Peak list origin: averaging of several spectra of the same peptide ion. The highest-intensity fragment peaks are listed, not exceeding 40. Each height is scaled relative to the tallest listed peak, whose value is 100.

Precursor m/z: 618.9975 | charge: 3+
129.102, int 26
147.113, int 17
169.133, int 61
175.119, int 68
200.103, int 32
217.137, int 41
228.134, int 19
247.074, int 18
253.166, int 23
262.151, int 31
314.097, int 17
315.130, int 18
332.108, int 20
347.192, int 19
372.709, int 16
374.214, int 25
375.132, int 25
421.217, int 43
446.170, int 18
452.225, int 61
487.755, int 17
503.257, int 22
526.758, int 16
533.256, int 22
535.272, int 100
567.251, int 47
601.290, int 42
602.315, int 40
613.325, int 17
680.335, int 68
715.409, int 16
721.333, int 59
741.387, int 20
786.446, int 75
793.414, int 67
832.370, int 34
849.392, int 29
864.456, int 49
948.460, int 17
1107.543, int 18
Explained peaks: 175.119 y1 +R, 374.214 y3 +QA, 503.257 y4 +E, 715.409 y6 +LV, 786.446 y7 +A, 421.217 b7^2, 535.272 b9^2 +ID, 741.387 b13^2, 253.166 b2-NH3, 526.758 b9-NH3^2, 613.325 prec-NH3^3
Match: LRNGERDIDALVEQAR [0.99]
Theoretical neutral mass: 1853.9708 Da
Matched intensity: 31%
Backbone bonds with an ion: 6 of 15
Organism: Escherichia coli

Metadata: The sample material stems from Escherichia coli. Which fragmentation method? HCD.